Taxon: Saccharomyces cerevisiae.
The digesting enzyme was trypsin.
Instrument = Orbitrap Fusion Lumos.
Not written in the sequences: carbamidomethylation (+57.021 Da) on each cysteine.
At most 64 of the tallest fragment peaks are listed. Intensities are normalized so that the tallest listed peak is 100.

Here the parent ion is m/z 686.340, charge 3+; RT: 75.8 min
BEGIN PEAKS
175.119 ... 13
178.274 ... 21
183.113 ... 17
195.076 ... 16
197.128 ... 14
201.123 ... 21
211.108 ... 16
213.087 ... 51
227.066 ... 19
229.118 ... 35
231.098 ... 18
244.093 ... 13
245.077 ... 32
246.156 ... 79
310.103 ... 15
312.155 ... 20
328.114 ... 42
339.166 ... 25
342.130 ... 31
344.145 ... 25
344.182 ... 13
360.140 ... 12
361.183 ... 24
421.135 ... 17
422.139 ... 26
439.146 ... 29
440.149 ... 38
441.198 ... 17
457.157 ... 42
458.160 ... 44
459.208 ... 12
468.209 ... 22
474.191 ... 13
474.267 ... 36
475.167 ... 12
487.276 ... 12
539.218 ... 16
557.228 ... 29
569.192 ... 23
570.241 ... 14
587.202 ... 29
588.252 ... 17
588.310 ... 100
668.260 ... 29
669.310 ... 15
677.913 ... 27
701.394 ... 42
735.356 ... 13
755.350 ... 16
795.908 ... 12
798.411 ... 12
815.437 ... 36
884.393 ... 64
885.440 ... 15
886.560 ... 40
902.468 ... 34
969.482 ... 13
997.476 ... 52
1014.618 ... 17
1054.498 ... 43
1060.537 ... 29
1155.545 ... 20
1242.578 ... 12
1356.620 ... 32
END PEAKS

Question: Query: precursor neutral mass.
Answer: 2055.998 Da = 3 × (m/z − 1.00728).

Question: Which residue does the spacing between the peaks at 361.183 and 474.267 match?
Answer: Taking the difference yields 113.084, in agreement with leucine or isoleucine (L/I), residue mass 113.084.

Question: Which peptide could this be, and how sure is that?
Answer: (-17.03)-QLNEMRELGTSNLNLDAR (confidence 99%)

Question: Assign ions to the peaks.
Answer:
- y5, 588.310
- y2, 246.156
- b7, 884.393
- b8, 997.476
- b9, 1054.498
- y6, 701.394
- y7, 815.437
- y4, 474.267
- int. LD, 229.118
- y8, 902.468
- b12, 1356.620
- y10, 1060.537
- b3, 339.166
- y3, 361.183
- b4, 468.209
- int. LD-CO, 201.123
- b10, 1155.545
- b6, 755.350
- y8-NH3, 885.440
- a2, 197.128
- a8, 969.482
- int. NE, 244.093
- b13++, 735.356
- y1, 175.119
- b11, 1242.578
- y7-NH3, 798.411

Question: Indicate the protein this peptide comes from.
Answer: DNA replication licensing factor MCM4 (MCM4, P30665), residues 229 to 246.

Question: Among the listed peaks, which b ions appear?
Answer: b3, b4, b6, b7, b8, b9, b10, b11, b12 and b13.

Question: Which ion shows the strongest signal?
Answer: The peak at m/z 588.310 is the ion y5, which here means the last 5 residues (NLDAR), charge 1+.

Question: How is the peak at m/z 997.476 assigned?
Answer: The peak at m/z 997.476 is the ion b8, which here means the first 8 residues (QLNEMREL), charge 1+.